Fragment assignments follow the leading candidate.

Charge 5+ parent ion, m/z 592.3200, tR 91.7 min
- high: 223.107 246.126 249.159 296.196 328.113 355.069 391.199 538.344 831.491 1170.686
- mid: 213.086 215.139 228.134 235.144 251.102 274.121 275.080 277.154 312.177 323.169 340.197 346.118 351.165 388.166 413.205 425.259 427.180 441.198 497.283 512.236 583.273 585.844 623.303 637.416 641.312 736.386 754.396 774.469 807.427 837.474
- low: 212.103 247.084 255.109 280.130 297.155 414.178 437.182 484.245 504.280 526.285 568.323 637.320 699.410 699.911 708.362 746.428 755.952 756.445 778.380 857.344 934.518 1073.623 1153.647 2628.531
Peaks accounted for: y(2) +HR 312.177, y(3) +L 425.259, y(4) +L 538.344, y(5) +V 637.416, y(6) +H 774.469, y(7) +G 831.491, y(9) +NK 1073.623, y(10) +P 1170.686, y(10)²⁺ 585.844, y(12)²⁺ +NI 699.410, y(13)²⁺ +L 755.952, y(14)²⁺ +Y 837.474, b(2) +LT 215.139, b(5) +VPD 526.285, b(6) +D 641.312, b(7) +I 754.396, y(10)-NH3 1153.647, b(3)-H2O 296.196, b(6)-H2O 623.303, b(7)-H2O 736.386, int. PDD 328.113, int. PNK 340.197, int. YLN 391.199, int. TVPD 413.205, int. VPDD 427.180, int. C[Carbamidomethyl]IY 437.182, int. PDDI 441.198, int. IYLN 504.280, int. PDDIA 512.236, int. PDDIAA 583.273, y(12)²⁺ 13C 699.911
Possible identities:
- LTVPDDIAAN[Deamidated]C[Carbamidomethyl]IYLNIPNKGHVLLHR | 0.90
- LTVPDDIAANC[Carbamidomethyl]IYLNIPNKGHVLLHR isolated at M+1 | 0.05
A deamidated peptide is hard to tell from a heavier isotope of the unmodified one.
Modified residues: deamidation on N10 and carbamidomethylation on C11; Formula: C132H213N37O38S; Error: +1.5 ppm; Protein's organism: Homo sapiens; Order taken from the database: L1-T2, V3-D5, A8-I12, N15-I16, N18-K19, H25-R26

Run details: The biological source of the sample is Homo sapiens. Sample conditions: material: cultured cells; fraction: HILIC fraction 14. The protease used was trypsin. MS2 fragmentation method: HCD.